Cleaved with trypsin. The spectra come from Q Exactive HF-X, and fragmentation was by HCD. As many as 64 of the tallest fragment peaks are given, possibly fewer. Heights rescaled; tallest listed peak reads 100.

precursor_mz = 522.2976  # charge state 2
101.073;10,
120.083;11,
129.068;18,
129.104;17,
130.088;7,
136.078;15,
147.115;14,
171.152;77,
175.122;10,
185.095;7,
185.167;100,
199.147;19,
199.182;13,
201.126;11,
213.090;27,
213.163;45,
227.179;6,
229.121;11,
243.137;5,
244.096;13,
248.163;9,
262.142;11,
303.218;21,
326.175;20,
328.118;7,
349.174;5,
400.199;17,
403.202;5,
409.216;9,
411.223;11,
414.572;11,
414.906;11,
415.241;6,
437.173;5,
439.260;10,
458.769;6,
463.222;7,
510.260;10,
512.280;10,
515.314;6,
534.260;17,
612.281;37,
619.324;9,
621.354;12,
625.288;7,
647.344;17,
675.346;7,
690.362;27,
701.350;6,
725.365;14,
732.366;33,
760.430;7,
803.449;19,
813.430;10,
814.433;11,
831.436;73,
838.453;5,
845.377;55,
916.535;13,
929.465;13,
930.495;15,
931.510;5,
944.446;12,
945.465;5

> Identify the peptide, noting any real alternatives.
IVVGYTYTK [near certain]

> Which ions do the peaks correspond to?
{"129.104": "y1-H2O", "130.088": "y1-NH3", "136.078": "imm. Y", "147.115": "y1", "185.167": "a2", "213.163": "b2", "248.163": "y2", "411.223": "y3", "512.280": "y4", "675.346": "y5", "732.366": "y6", "813.430": "y7-H2O", "831.436": "y7", "930.495": "y8"}

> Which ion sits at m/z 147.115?
The peak at m/z 147.115 belongs to y1, i.e. the last residue (K), charge 1+.